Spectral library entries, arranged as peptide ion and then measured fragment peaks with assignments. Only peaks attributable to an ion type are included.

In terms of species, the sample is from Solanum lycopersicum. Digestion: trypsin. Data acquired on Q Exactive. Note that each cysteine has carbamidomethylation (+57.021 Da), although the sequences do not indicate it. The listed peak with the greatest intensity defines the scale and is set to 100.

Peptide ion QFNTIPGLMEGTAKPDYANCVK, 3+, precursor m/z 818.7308
120.081 : 21.9 [immonium F]
129.102 : 23.2 [y1-18]
130.086 : 4.7 [y1-17]
136.076 : 10.9 [immonium Y]
147.113 : 9.8 [y1]
155.081 : 17.2 [internal PG]
198.087 : 13.4 [internal NT-18]
216.098 : 10.2 [internal NT]
246.182 : 4.8 [y2]
248.139 : 24.5 [a2]
258.123 : 4.7 [b2-18]
268.165 : 24.1 [internal IPG]
276.134 : 5.8 [b2]
373.153 : 17.0 [b3-17]
390.177 : 4.4 [b3]
399.207 : 5.6 [internal PGLM]
406.211 : 4.4 [y3]
473.216 : 15.7 [b4-18]
474.202 : 18.8 [b4-17]
491.225 : 5.1 [b4]
520.253 : 5.5 [y4]
528.248 : 14.9 [internal PGLME]
586.297 : 12.9 [b5-18]
754.355 : 12.1 [y6]
792.361 : 4.1 [y14^2]
812.734 : 5.1 [parent-18^3]
916.941 : 5.6 [y17-18^2]
917.432 : 14.9 [y17-17^2]
925.943 : 100.0 [y17^2]
948.433 : 4.4 [y8-18]
949.410 : 4.1 [y8-17]
966.435 : 64.6 [y8]
982.491 : 10.4 [y18^2]
1090.032 : 3.7 [y20^2]
1094.530 : 13.9 [y9]
1165.575 : 4.4 [y10]
1266.610 : 11.0 [y11]
1323.631 : 18.0 [y12]
1452.685 : 13.7 [y13]
1850.863 : 5.8 [y17]
Conf.: near certain, 99%